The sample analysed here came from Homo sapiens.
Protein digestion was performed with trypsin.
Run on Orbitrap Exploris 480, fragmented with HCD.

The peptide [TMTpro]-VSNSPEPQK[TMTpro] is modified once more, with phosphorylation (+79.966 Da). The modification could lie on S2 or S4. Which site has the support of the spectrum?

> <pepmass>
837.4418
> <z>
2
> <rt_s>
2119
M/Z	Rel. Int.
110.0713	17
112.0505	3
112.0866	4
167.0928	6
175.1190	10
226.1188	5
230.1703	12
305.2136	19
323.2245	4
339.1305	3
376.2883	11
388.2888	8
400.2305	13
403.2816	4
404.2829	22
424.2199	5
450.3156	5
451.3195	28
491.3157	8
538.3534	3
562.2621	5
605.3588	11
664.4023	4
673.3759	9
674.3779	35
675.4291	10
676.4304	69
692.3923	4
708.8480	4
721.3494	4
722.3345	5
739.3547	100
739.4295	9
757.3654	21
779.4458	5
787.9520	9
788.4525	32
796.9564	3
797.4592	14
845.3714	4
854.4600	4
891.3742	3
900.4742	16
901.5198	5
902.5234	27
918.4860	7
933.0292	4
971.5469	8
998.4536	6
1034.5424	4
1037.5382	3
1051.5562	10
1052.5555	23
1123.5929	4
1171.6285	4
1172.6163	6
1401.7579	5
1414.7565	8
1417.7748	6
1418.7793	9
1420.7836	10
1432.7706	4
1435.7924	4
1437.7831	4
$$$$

Modification site S4, peptide [TMTpro]-VSNS[Phospho]PEPQK[TMTpro]. Agreement with b2 at 491.3157 and b3 at 605.3588 is found for S4 but not for S2.

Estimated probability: 0.99
Peak labels: [(451.3195, "y1"), (676.4304, "y3"), (902.5234, "y5"), (404.2829, "b1"), (491.3157, "b2"), (605.3588, "b3"), (998.4536, "b6"), (971.5469, "y6-98"), (1172.6163, "y8-98"), (674.3779, "b4-98"), (900.4742, "b6-98"), (376.2883, "a1"), (788.4525, "p-98^2+"), (305.2136, "cleaved tag")]